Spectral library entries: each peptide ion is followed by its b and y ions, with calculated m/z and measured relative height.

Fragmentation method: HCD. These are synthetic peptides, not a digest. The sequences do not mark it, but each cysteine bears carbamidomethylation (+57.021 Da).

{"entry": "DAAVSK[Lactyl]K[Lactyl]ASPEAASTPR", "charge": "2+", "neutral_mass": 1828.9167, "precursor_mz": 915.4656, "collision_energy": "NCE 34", "mz": [986.490, 915.453, 1186.606, 828.410, 828.421, 258.108, 1473.754, 187.071, 272.172, 1386.722, 602.326, 357.177, 531.289, 460.251, 373.219, 175.119, 644.325, 1572.823, 444.209, 458.230, 731.368], "intensity": [100, 90, 69, 68, 68, 57, 55, 32, 22, 19, 14, 14, 11, 9, 7, 7, 5, 4, 4, 3, 3], "assignment": ["y10", "y9", "y11", "b16++", "y8", "b3", "y13", "b2", "y2", "y12", "y6", "b4", "y5", "y4", "y3", "y1", "b6", "y14", "b5", "y9++", "y7"]}

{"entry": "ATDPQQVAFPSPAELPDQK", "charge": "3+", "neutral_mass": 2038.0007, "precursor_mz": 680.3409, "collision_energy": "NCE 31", "mz": [897.468, 487.251, 449.237, 244.129, 811.394, 1081.552, 147.113, 984.489, 984.500, 275.171, 740.357, 600.335, 729.378, 641.289, 958.463, 800.415, 541.280, 173.092, 288.119, 876.452, 138.089, 385.172, 1398.726, 513.230, 1228.621], "intensity": [100, 98, 90, 83, 52, 51, 47, 41, 41, 41, 40, 38, 29, 27, 21, 19, 18, 17, 7, 3, 3, 3, 2, 1, 1], "assignment": ["y8", "y4", "y8++", "y4++", "b8", "y10", "y1", "y18++", "y9", "y2", "b7", "y5", "y6", "b6", "b9", "y7", "y10++", "b2", "b3", "y16++", "y2++", "b4", "y13", "b5", "y11"]}

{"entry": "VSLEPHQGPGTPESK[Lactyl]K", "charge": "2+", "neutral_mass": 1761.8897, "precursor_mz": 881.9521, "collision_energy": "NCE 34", "mz": [667.839, 972.500, 660.356, 1334.670, 619.312, 434.261, 915.478, 791.405, 347.229, 147.113, 1103.548, 1100.558, 1237.617, 818.425, 663.346, 429.234, 848.426, 187.108, 1329.643, 832.418, 300.192, 732.360, 761.404, 563.304, 1616.792], "intensity": [100, 87, 78, 70, 37, 37, 35, 26, 26, 25, 20, 20, 18, 18, 17, 15, 15, 15, 12, 10, 9, 6, 6, 6, 5], "assignment": ["y12++", "y9", "y5", "y12", "y11++", "y3", "y8", "b7", "y2", "y1", "b11", "y10", "y11", "y7", "b6", "b4", "b8", "b2", "b13", "y15++", "b3", "y13++", "y6", "y4", "b15"]}

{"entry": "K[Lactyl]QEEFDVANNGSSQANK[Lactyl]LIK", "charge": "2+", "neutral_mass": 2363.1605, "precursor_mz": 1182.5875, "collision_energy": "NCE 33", "mz": [329.182, 458.225, 1117.621, 587.267, 687.440, 147.113], "intensity": [100, 75, 48, 36, 33, 27], "assignment": ["b2", "b3", "y10", "b4", "y5", "y1"]}

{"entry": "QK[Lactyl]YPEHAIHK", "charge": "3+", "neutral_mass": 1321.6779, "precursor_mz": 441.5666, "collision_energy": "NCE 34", "mz": [416.227, 147.113, 284.172, 605.352, 468.293, 831.447, 497.759, 734.394, 303.180, 397.256, 329.182, 492.245], "intensity": [100, 52, 47, 39, 38, 25, 22, 21, 20, 17, 17, 11], "assignment": ["y7++", "y1", "y2", "y5", "y4", "y7", "y8++", "y6", "y5++", "y3", "b2", "b3"]}

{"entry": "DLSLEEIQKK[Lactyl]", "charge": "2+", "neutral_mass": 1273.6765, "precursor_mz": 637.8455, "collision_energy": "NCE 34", "mz": [846.457, 1046.573, 229.118, 717.414, 347.229, 959.541, 588.372, 316.150, 475.287, 687.320, 558.277, 429.234, 480.274, 1056.557, 219.134, 423.732, 800.404], "intensity": [100, 75, 63, 54, 53, 40, 39, 37, 31, 4, 3, 2, 1, 1, 1, 1, 1], "assignment": ["y6", "y8", "b2", "y5", "y2", "y7", "y4", "b3", "y3", "b6", "b5", "b4", "y7++", "b9", "y1", "y6++", "b7"]}

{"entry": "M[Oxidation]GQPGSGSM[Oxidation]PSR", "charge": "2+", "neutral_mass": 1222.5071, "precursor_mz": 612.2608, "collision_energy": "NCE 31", "mz": [891.399, 333.123, 205.064, 446.203, 794.346, 359.204, 650.293, 737.325, 1076.479, 175.119, 593.271, 574.229, 262.151, 1019.457, 506.239, 865.318, 430.175, 325.650, 510.232], "intensity": [100, 65, 19, 14, 12, 10, 9, 5, 3, 3, 2, 2, 1, 1, 1, 1, 1, 1, 1], "assignment": ["y9", "b3", "b2", "y9++", "y8", "y3", "y6", "y7", "y11", "y1", "y5", "b6", "y2", "y10", "y4", "b9", "b4", "y6++", "y10++"]}

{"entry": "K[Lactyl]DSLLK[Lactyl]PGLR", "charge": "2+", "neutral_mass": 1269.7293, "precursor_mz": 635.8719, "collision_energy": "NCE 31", "mz": [442.277, 642.393, 755.477, 316.150, 955.594, 403.182, 1070.620, 175.119, 868.561, 516.266, 629.350, 288.203, 829.467, 345.224, 1096.625], "intensity": [100, 47, 46, 40, 38, 36, 26, 15, 13, 9, 6, 5, 3, 3, 1], "assignment": ["y4", "y5", "y6", "b2", "y8", "b3", "y9", "y1", "y7", "b4", "b5", "y2", "b6", "y3", "b9"]}

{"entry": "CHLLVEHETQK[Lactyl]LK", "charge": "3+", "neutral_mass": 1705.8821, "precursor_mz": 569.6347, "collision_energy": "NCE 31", "mz": [689.419, 147.113, 818.462, 705.404, 478.264, 648.862, 780.896, 592.320, 955.521, 460.313, 260.197, 1084.563, 773.933, 542.785, 588.372, 1183.632, 345.213, 509.742, 445.221, 1296.716, 623.333, 409.735, 262.636, 1018.477], "intensity": [100, 99, 99, 94, 75, 68, 58, 52, 42, 33, 29, 21, 18, 17, 13, 11, 5, 5, 3, 3, 2, 1, 1, 1], "assignment": ["y5", "y1", "y6", "y11++", "y7++", "y10++", "b12++", "y9++", "y7", "y3", "y2", "y8", "y12++", "y8++", "y4", "y9", "y5++", "b8++", "b7++", "y10", "b5", "y6++", "b4++", "b8"]}

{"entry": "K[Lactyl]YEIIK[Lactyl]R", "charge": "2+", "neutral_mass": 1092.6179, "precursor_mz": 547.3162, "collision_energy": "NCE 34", "mz": [730.446, 175.119, 893.509, 601.403, 488.319, 493.229, 375.235, 364.187], "intensity": [100, 51, 37, 34, 26, 14, 13, 12], "assignment": ["y5", "y1", "y6", "y4", "y3", "b3", "y2", "b2"]}

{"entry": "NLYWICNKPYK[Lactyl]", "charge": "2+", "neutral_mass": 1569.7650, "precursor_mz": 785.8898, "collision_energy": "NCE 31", "mz": [391.198, 228.134, 479.250, 577.277, 607.345, 219.134, 382.197, 721.388, 1189.582, 690.361, 728.868, 441.213, 1352.646], "intensity": [100, 69, 68, 28, 26, 25, 19, 11, 7, 6, 5, 3, 2], "assignment": ["b3", "b2", "y3", "b4", "y4", "y1", "y2", "y5", "b9", "b5", "y10++", "y6++", "b10"]}

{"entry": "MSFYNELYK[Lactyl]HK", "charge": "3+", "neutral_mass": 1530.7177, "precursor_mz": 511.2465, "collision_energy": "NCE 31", "mz": [147.113, 284.172, 647.351, 760.435, 484.288, 700.846, 502.264, 1003.521, 889.478, 583.796, 219.080, 657.330, 1166.584, 445.243, 643.254, 529.212, 324.179, 772.297, 885.381], "intensity": [100, 62, 60, 54, 51, 47, 44, 44, 42, 39, 24, 23, 10, 8, 6, 4, 3, 1, 1], "assignment": ["y1", "y2", "y4", "y5", "y3", "y10++", "y7++", "y7", "y6", "y8++", "b2", "y9++", "y8", "y6++", "b5", "b4", "y4++", "b6", "b7"]}

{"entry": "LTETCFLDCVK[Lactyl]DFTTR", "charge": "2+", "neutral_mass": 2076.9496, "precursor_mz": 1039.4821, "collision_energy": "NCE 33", "mz": [524.283, 839.426, 639.310, 215.139, 175.119, 938.494, 377.214, 276.167, 445.229, 344.182, 605.260], "intensity": [100, 74, 66, 45, 40, 37, 33, 17, 11, 9, 3], "assignment": ["y4", "y6", "y5", "b2", "y1", "y7", "y3", "y2", "b4", "b3", "b5"]}